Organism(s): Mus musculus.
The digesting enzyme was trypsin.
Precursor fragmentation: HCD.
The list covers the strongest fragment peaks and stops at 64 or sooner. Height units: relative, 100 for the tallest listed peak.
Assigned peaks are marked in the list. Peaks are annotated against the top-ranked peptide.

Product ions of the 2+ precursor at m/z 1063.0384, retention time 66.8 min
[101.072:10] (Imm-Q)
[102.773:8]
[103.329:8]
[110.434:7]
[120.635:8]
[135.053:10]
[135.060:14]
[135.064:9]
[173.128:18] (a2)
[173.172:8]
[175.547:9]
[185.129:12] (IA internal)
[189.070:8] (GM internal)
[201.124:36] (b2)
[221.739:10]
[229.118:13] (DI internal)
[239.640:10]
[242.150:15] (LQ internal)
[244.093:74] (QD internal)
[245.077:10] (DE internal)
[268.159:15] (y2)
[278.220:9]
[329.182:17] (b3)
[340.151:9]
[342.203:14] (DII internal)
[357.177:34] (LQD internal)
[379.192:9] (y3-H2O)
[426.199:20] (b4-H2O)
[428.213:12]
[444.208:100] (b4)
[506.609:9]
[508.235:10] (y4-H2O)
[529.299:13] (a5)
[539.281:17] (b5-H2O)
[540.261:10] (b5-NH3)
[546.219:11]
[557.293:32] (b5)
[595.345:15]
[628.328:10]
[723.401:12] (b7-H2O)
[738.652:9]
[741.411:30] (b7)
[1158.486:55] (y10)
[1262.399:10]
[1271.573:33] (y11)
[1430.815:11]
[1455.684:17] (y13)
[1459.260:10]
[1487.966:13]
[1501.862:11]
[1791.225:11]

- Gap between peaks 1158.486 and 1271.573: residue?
  The gap comes to 113.087. The residue that fits is leucine or isoleucine (L/I), residue mass 113.084.

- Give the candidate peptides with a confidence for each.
  SLQDIIAILGMDELSEEDK(+6) - 99%